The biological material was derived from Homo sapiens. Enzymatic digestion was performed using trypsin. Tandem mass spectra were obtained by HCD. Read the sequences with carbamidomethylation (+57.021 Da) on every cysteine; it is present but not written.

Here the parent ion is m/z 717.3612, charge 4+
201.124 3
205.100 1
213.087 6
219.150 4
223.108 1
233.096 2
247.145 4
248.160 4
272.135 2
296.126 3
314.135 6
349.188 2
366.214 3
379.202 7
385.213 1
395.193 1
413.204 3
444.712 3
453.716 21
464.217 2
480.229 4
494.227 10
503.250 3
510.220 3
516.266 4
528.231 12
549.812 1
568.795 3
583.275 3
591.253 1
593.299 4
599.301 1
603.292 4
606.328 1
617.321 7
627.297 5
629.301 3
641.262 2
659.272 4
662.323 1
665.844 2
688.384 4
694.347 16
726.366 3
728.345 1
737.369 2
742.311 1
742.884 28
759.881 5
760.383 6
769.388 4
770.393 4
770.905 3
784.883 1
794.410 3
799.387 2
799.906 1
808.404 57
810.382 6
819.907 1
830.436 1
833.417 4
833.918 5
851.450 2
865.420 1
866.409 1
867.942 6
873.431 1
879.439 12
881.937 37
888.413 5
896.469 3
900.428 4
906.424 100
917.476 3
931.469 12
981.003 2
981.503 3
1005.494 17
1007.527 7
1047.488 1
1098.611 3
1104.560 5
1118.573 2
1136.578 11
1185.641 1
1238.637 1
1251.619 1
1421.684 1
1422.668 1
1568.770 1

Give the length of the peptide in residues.
25 residues in total.

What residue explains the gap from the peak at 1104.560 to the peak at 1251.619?
Gap of 147.059 observed, consistent with residue mass 147.068 for phenylalanine (F).

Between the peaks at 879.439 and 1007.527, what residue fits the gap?
That is a gap of 128.088, so it matches lysine (K) (residue mass 128.095).

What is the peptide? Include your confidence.
RDIMSIYKEPPPGMFVVPDTVDMTK, probability 99%

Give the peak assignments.
- 906.424: y8
- 808.404: b14++
- 881.937: b15++
- 742.884: b13++
- 453.716: y8++
- 1005.494: y9
- 694.347: y6
- 528.231: internal PDTVD
- 931.469: b16++
- 879.439: b7
- 1136.578: b9
- 494.227: y4
- 1007.527: b8
- 617.321: b10++
- 379.202: y3
- 213.087: internal PD
- 314.135: internal PDT
- 1104.560: y10
- 627.297: internal PPPGMF
- 888.413: y8-H2O
- 247.145: internal FV
- 603.292: b5
- 516.266: b4
- 219.150: internal FV-CO
- 659.272: internal PDTVDM
- 248.160: y2
- 593.299: y5
- 480.229: internal PPPGM
- 568.795: b9++
- 981.503: b17++ isotope
- 413.204: internal VPDT
- 201.124: internal SI
- 444.712: y8-H2O++
- 296.126: internal PDT-H2O
- 503.250: y9++
- 349.188: internal PPPG
- 233.096: internal MT
- 981.003: b17++
- 851.450: a7
- 665.844: b11++
- 272.135: b2
- 1118.573: b9-H2O
- 205.100: internal MT-CO
- 1421.684: y13-H2O
- 873.431: b15-NH3++
- 1422.668: y13-NH3
- 1251.619: y11